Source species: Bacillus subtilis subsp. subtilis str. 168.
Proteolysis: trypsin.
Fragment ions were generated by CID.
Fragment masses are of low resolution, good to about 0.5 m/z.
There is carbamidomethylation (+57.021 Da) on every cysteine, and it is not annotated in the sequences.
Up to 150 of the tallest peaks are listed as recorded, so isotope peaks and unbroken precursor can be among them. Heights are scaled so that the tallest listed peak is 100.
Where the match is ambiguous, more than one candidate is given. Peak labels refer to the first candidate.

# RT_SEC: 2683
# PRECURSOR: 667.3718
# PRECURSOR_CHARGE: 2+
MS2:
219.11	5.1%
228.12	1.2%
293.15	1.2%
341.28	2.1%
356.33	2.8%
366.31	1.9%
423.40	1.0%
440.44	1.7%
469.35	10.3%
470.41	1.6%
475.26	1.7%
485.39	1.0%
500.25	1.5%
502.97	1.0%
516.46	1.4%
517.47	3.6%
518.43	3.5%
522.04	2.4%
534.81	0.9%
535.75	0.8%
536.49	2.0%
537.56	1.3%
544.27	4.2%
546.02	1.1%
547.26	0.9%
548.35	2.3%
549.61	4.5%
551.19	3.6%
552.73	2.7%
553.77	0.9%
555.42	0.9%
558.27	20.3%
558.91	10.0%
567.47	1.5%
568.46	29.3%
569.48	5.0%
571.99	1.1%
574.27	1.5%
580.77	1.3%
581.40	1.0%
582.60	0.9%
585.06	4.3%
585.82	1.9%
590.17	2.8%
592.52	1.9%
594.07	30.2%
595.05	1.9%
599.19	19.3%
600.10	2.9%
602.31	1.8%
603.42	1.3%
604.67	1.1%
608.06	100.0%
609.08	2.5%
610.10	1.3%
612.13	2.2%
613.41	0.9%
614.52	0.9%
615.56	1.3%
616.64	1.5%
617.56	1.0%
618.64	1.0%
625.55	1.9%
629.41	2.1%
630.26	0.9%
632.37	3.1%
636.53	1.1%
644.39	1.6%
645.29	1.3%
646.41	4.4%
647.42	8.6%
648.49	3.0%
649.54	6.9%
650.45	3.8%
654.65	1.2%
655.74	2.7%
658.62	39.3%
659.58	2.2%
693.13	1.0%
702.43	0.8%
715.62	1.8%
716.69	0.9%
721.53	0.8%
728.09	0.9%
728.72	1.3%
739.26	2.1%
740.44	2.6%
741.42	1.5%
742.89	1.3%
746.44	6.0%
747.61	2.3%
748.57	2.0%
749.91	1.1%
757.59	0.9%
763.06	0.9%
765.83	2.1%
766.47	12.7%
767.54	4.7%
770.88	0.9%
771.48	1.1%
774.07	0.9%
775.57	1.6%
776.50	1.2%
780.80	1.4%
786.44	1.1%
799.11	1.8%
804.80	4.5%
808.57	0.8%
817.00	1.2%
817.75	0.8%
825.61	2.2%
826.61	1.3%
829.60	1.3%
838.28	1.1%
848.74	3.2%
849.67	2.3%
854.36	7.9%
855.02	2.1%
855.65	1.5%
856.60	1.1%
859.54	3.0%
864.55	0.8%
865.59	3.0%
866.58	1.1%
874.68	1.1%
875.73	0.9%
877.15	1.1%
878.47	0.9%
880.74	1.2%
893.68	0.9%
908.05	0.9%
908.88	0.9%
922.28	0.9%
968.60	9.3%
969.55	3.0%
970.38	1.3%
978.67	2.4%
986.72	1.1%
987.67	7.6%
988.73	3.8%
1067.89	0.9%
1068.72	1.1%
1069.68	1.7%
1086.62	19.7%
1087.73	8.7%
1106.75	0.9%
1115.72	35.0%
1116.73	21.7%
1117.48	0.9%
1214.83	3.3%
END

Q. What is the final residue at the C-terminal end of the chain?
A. Threonine (T)

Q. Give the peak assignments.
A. 219.11 -> y2 | 356.33 -> b3 | 469.35 -> b4 | 470.41 -> b4 M+1 | 558.27 -> b10^2+ | 568.46 -> b5 | 569.48 -> b5 M+1 | 594.07 -> y5 | 595.05 -> y5 M+1 | 608.06 -> b11^2+ | 658.62 -> p-H2O^2+ | 740.44 -> b7 | 741.42 -> b7 M+1 | 766.47 -> y7 | 767.54 -> y7 M+1 | 865.59 -> y8 | 866.58 -> y8 M+1 | 968.60 -> b9 | 969.55 -> b9 M+1 | 978.67 -> y9 | 1115.72 -> b10 | 1116.73 -> b10 M+1 | 1214.83 -> b11

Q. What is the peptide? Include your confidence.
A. {"KVQLVGDDLFVT": "secure"}

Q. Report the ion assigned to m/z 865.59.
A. The peak at m/z 865.59 is the ion y8, which here means the last 8 residues (VGDDLFVT), charge 1+.

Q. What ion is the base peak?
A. The m/z 608.06 peak is b11^2+, meaning the first 11 residues (KVQLVGDDLFV), charge 2+.

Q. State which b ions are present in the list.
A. b3, b4, b5, b7, b9, b10 and b11.